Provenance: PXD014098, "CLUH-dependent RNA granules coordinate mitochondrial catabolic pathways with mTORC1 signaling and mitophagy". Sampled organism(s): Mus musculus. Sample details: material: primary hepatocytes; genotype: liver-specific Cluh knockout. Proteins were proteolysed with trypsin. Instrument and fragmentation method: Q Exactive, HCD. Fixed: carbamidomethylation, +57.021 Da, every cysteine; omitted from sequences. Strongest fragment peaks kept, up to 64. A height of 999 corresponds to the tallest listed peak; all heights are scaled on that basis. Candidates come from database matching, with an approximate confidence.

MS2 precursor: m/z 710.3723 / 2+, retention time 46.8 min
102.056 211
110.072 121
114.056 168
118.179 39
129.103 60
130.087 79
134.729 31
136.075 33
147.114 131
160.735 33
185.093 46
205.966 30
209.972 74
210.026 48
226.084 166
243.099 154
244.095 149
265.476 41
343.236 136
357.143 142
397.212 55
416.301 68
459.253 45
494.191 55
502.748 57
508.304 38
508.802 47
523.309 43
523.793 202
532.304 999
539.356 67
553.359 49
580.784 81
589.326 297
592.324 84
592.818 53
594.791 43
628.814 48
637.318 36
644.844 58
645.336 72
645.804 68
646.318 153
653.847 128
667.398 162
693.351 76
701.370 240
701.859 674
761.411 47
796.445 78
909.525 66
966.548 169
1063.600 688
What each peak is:
m/z 102.056: E immonium
m/z 110.072: H immonium
m/z 114.056: b1
m/z 129.103: y1-H2O
m/z 130.087: y1-NH3
m/z 147.114: y1
m/z 226.084: internal-EN-H2O
m/z 243.099: b2
m/z 244.095: internal-EN
m/z 357.143: b3
m/z 416.301: y3
m/z 494.191: b5-NH3
m/z 523.309: y9-H2O²⁺
m/z 523.793: y9-NH3²⁺
m/z 532.304: y9²⁺
m/z 553.359: y4
m/z 580.784: b10²⁺
m/z 589.326: y10²⁺
m/z 628.814: b11-NH3²⁺
m/z 637.318: b11²⁺
m/z 644.844: y11-H2O²⁺
m/z 645.336: y11-NH3²⁺
m/z 653.847: y11²⁺
m/z 667.398: y5
m/z 701.370: precursor-H2O²⁺
m/z 701.859: precursor-NH3²⁺
m/z 796.445: y6
m/z 909.525: y7
m/z 966.548: y8
m/z 1063.600: y9
Rank 1: (ac)-AENPGLENHRIK - 99%
Modifications: acetylation on the N-terminus | Chemical formula: C60H98N20O20 | Precursor error: +2.4 ppm | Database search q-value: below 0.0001 | Order taken from the database: none